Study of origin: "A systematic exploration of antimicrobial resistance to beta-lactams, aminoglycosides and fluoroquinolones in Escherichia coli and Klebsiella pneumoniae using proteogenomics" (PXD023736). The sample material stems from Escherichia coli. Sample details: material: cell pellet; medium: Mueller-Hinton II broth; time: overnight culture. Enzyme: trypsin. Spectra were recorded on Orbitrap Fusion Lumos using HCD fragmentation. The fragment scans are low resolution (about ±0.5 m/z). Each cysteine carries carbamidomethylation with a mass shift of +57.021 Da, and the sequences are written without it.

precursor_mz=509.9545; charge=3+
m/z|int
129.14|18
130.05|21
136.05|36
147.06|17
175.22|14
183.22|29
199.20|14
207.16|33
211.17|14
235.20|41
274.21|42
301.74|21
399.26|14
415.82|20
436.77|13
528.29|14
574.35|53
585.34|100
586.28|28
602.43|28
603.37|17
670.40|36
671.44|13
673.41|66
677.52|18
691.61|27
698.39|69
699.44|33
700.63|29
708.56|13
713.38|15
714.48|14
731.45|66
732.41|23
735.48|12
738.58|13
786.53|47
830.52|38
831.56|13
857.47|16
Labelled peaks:
mz,ion
147.06,y1
602.43,y5
301.74,y5^2
731.45,y6
830.52,y7
415.82,y7^2
528.29,b4
585.34,b5
698.39,b6
691.61,b12^2
677.52,y12-H2O^2
129.14,a1 or y1-H2O
399.26,b3 or b7^2
586.28,b5 13C
699.44,b6 13C
732.41,y6 13C
831.56,y7 13C
Top candidate: RLEEGLVELRGEK
Assignment confidence: 99%
PTMs: none | Calculated mass: 1526.8417 Da | Precursor mass error: +0.0 ppm | Bonds covered: 6 of 12 | Organism: Escherichia coli | Precursor neutral mass: 1526.842 Da | Residues the ladder does not order: R1-E4, L9-E12